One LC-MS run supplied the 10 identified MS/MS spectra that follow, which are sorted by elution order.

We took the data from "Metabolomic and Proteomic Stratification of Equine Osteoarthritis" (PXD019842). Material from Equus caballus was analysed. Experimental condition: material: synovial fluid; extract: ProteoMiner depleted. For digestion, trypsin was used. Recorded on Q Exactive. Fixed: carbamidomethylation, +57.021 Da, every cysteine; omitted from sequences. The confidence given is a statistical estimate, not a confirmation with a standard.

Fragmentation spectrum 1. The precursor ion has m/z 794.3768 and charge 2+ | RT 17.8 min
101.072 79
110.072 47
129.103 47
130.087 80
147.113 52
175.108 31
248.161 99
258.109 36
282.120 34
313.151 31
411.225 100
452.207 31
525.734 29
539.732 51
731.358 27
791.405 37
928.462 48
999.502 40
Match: TTQEEAHGSHVYTK, 0.99
What each peak is:
411.23: y3
248.16: y2
130.09: y1-NH3
101.07: immonium Q
147.11: y1
539.73: b10++
928.46: y8
129.10: y1-H2O
110.07: immonium H
999.50: y9
791.41: y7
258.11: internal-QE
282.12: internal-HGS
313.15: b3-H2O
175.11: a2

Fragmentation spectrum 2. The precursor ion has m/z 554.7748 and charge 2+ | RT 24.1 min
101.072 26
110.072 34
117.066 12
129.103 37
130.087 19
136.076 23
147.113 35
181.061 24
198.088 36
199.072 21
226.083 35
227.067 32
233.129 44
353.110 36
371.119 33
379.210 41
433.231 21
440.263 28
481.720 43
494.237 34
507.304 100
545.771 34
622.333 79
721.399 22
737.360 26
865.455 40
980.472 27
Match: QDGSVDFGRK, 0.99
What each peak is:
507.30: y4
622.33: y5
481.72: b9++
865.46: y8
129.10: y1-H2O
226.08: b2-H2O
147.11: y1
545.77: precursor-H2O++
371.12: b4-NH3
227.07: b2-NH3
980.47: y9
101.07: a1
721.40: y6
433.23: y8++
130.09: y1-NH3

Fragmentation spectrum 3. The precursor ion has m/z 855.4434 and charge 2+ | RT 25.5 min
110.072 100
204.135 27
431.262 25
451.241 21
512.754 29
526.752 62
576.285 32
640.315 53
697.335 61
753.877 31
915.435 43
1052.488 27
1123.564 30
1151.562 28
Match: IVQRECEHVQNLGK, 0.90
What each peak is:
110.07: immonium H
526.75: b8++
697.34: b11++
640.32: b10++
915.44: b7
576.29: b9++
753.88: b12++
1123.56: a9
1151.56: b9
1052.49: b8
204.14: y2
431.26: y4

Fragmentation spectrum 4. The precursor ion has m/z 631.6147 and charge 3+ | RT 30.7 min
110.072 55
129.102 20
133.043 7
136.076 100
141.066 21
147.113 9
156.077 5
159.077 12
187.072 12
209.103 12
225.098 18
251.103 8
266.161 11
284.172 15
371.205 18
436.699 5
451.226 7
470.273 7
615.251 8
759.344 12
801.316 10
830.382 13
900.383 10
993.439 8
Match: ADYEAHNVYACEVSHK, 0.99
What each peak is:
136.08: immonium Y
110.07: immonium H
129.10: y1-H2O
225.10: internal-SH
371.21: y3
284.17: y2
830.38: y7
159.08: a2
209.10: internal-AH
759.34: y6
187.07: b2
266.16: y2-H2O
900.38: b8
801.32: b7
147.11: y1
993.44: y8
133.04: immonium C(cam)
470.27: y4

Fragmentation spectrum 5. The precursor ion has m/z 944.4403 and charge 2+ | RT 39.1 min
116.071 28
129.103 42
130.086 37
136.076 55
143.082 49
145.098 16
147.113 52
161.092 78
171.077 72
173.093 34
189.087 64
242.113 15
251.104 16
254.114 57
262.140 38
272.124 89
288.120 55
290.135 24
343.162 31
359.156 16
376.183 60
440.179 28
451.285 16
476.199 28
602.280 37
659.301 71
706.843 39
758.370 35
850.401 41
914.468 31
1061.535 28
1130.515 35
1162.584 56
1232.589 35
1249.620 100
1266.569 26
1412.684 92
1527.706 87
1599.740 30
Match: TSTADYSTFRVGPENDK, 0.99
What each peak is:
1249.62: y11
1412.68: y12
272.12: b3-H2O
1527.71: y13
161.09: a2
171.08: b2-H2O
659.30: y6
189.09: b2
376.18: y3
1162.58: y10
136.08: immonium Y
288.12: internal-TAD
147.11: y1
129.10: y1-H2O
850.40: y15++
706.84: y12++
262.14: y2
602.28: y5
130.09: y1-NH3
1130.52: b10
758.37: y7
1232.59: y11-NH3
173.09: internal-TA
343.16: b4-H2O
914.47: y8
476.20: b5
1061.54: y9
290.14: b3
251.10: internal-YS
359.16: y3-NH3
145.10: internal-TA-CO

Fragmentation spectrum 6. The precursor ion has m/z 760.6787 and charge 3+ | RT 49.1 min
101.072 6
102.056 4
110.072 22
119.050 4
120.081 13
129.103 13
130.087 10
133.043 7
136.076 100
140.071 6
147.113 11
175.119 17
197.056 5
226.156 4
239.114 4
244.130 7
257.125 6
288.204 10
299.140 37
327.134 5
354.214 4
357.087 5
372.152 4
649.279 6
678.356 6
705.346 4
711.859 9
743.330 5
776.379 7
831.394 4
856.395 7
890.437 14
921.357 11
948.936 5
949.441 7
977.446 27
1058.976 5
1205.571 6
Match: YYGGQCETVYNGEWRELR, 0.90
What each peak is:
136.08: immonium Y
299.14: a2
977.45: y16++
175.12: y1
288.20: y2
711.86: y11++
949.44: y15++ isotope
856.40: y13++
776.38: y12++
133.04: immonium C(cam)
101.07: immonium Q
1205.57: y9-NH3
948.94: y15++
327.13: b2
1058.98: y17++
102.06: immonium E

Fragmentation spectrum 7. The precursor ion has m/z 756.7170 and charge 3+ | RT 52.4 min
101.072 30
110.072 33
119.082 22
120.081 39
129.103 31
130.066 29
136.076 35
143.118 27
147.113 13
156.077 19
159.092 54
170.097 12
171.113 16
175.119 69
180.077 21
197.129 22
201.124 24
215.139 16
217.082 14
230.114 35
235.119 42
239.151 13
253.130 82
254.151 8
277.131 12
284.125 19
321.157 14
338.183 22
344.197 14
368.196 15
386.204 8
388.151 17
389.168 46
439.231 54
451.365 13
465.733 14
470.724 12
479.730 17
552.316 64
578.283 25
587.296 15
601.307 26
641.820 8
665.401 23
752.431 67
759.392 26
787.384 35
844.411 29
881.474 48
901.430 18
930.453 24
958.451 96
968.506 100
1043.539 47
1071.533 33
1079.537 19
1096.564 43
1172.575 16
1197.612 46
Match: VRGGSSGWGGGLTQSESIITYR, 0.99
What each peak is:
968.51: y8
958.45: b11
175.12: y1
752.43: y6
552.32: y4
159.09: immonium W
439.23: y3
881.47: y7
1043.54: a12
1197.61: y10
1096.56: y9
787.38: b8
136.08: immonium Y
230.11: internal-TQ
1071.53: b12
101.07: immonium Q
844.41: b9
143.12: internal-GL-CO
759.39: a8
601.31: b7
578.28: b13-NH3++
930.45: a11
201.12: internal-SI
665.40: y5
197.13: internal-LT-H2O
338.18: y2
1079.54: y9-NH3
901.43: b10
479.73: b11++
215.14: internal-LT
1172.58: b13
171.11: internal-GL
217.08: internal-SE
321.16: y2-NH3
239.15: b2-NH3
470.72: b11-H2O++
641.82: b14-H2O++

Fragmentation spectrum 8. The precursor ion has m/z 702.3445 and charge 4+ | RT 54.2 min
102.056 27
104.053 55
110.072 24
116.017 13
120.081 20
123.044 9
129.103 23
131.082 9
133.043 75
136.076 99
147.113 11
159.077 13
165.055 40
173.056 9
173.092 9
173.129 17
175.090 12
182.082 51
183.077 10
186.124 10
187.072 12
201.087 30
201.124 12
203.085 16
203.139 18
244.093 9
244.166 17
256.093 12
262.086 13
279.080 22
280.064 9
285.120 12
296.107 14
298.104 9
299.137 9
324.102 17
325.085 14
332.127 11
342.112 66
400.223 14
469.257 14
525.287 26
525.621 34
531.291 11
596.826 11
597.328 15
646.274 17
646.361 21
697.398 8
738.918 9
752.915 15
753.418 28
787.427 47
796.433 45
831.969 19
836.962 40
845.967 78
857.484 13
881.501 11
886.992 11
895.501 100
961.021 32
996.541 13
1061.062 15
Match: SIDRLSGKPTHVNVSVVMAEADGTCY, 0.99
What each peak is:
895.50: b17++
136.08: immonium Y
845.97: b16++
133.04: immonium C(cam)
342.11: y2
104.05: immonium M
182.08: y1
787.43: b15-H2O++
796.43: b15++
836.96: b16-H2O++
961.02: b18++
201.09: internal-AE
102.06: immonium E
110.07: immonium H
646.36: b12++
173.13: a2
324.10: y2-H2O
203.09: internal-MA
1061.06: b20++
752.92: b14++
597.33: b11++ isotope
469.26: b13+++
857.48: b8
262.09: internal-TC
996.54: b19++
159.08: internal-GT
201.12: b2
175.09: internal-MA-CO
187.07: internal-AD
596.83: b11++
531.29: b15+++
332.13: internal-MAE
886.99: b17-NH3++
186.12: internal-GK
183.08: internal-AE-H2O
131.08: internal-GT-CO
173.06: internal-DG
173.09: internal-AE-CO
244.09: internal-ADG

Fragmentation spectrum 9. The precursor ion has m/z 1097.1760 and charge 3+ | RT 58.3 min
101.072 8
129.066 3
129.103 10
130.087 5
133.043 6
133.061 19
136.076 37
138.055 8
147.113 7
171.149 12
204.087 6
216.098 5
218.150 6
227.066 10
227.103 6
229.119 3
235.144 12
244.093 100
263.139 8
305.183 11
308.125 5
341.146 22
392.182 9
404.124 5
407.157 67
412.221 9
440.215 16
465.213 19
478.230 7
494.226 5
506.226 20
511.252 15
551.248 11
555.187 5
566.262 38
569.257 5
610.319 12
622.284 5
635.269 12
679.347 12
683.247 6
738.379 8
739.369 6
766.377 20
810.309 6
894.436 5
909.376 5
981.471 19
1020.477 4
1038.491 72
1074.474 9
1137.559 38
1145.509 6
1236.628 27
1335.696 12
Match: DQYVEPENVAVQCDSGYVVVGSQSITCSAK, 0.99
What each peak is:
244.09: b2
1038.49: y10
407.16: b3
566.26: y5
1137.56: y11
136.08: immonium Y
1236.63: y12
341.15: internal-PEN
766.38: y7
506.23: b4
465.21: y4
981.47: y9
440.22: internal-PENV
511.25: internal-PENVA
235.14: internal-YV-CO
610.32: internal-PENVAV
635.27: b5
679.35: y6
1335.70: y13
305.18: y3
129.10: y1-H2O
227.07: b2-NH3
1074.47: b9
392.18: internal-YVE
263.14: internal-YV
101.07: immonium Q
478.23: a4
147.11: y1
133.04: immonium C(cam)
227.10: internal-EP
218.15: y2
1145.51: b10
216.10: a2
308.13: internal-SGY
130.09: y1-NH3
894.44: y8
404.12: internal-QCD
1020.48: y10-H2O
229.12: internal-VE

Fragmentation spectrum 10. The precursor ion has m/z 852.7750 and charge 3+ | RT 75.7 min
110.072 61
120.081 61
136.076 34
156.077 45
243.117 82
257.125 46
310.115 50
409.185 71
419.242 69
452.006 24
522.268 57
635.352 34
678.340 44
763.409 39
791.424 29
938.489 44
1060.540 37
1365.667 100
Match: DGHVILQLDSIPSNEFLCVPFR, 0.90
What each peak is:
1365.67: y11
409.19: b4
419.24: y3
110.07: immonium H
120.08: immonium F
522.27: b5
310.12: b3
938.49: y7
678.34: y5
763.41: b7
1060.54: b10-H2O
635.35: b6
791.42: y6